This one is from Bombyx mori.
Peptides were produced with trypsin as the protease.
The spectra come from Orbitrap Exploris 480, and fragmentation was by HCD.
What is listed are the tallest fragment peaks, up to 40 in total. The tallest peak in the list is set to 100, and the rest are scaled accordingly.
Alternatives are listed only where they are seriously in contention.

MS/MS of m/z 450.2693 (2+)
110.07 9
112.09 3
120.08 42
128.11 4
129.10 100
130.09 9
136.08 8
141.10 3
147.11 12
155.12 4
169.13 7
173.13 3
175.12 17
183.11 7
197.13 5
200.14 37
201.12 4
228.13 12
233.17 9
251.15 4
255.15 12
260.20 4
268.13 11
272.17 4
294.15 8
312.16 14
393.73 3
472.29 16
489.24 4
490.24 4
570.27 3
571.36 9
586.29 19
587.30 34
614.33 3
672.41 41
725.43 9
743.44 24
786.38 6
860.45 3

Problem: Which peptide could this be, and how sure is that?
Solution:
1. LHEIFLK | 0.95

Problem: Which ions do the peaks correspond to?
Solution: 110.07 is Imm-H | 120.08 is Imm-F | 129.10 is y1-H2O | 130.09 is y1-NH3 | 147.11 is y1 | 251.15 is b2 | 260.20 is y2 | 393.73 is y6++

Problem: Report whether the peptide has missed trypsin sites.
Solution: No missed cleavages.

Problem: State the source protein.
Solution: EF-hand domain-containing protein (A0A8R2ANR2), residues 30 to 36; it is shared, with other genes numbering 2.

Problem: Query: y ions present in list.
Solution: y1, y2 and y6.

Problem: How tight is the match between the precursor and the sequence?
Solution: The mass error is -4.0 ppm, as the calculated m/z is 450.2711.